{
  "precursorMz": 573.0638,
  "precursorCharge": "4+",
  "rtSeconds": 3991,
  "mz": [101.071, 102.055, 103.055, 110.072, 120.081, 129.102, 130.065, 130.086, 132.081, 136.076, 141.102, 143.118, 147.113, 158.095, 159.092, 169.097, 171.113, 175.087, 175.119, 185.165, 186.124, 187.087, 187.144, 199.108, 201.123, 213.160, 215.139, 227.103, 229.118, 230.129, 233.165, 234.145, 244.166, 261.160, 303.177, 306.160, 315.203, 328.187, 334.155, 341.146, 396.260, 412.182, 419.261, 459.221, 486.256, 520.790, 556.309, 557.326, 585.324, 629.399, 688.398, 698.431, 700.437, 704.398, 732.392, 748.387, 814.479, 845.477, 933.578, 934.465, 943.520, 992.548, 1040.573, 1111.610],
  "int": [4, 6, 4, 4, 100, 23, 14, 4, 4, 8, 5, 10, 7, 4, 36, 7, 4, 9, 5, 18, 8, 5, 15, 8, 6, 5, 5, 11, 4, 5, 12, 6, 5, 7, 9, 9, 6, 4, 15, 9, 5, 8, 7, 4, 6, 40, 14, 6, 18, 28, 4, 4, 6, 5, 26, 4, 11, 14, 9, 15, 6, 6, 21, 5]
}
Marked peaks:
- y1, 147.11
- y2, 234.15
- y3, 419.26
- y5, 629.40
- y5++, 315.20
- y6, 700.44
- y7, 814.48
- y8, 943.52
- y9, 1040.57
- y9++, 520.79
- y10, 1111.61
- y10++, 556.31
- b3++, 187.09
- b4, 486.26
- b5, 585.32
- b6, 732.39
- b7, 845.48
- b8, 992.55
- y1-H2O, 129.10
- y1-NH3, 130.09
- a5, 557.33
- a6, 704.40
- int AP-CO, 141.10
- int AP, 169.10
- int LV-CO, 185.17
- int PE-CO, 199.11
- int DL-CO, 201.12
- int LV, 213.16
- int PE, 227.10
- int DL, 229.12
- int FI-CO, 233.17
- int FI, 261.16
- int FW-CO, 306.16
- int DLV, 328.19
- int FW, 334.16
- int PEN, 341.15
- int PLK[+57.0215], 396.26
- int APEN, 412.18
- immonium E, 102.06
- immonium F, 120.08
- immonium W, 159.09
Best match: KEDLVFIFWAPENAPLK[+57.0215]SK (highly likely, 90%)
Modified residues: carbamidomethylation on K17
Calculated monoisotopic mass: 2288.2205 Da
From protein: Cofilin-1 (Cfl1, P18760)
Organism: Mus musculus
Stretches of unproven order: K1-D3, P15-L16

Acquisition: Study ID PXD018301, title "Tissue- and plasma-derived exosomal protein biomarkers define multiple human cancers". Organisms in this study: Homo sapiens and Mus musculus. Experimental condition: strain: 4T1 (breast cancer cell line); material: exosomes from cell culture supernatant; extract: sequential ultracentrifugation, tryptic digest. The peptides come from proteins digested with trypsin. Fragmentation was carried out by HCD.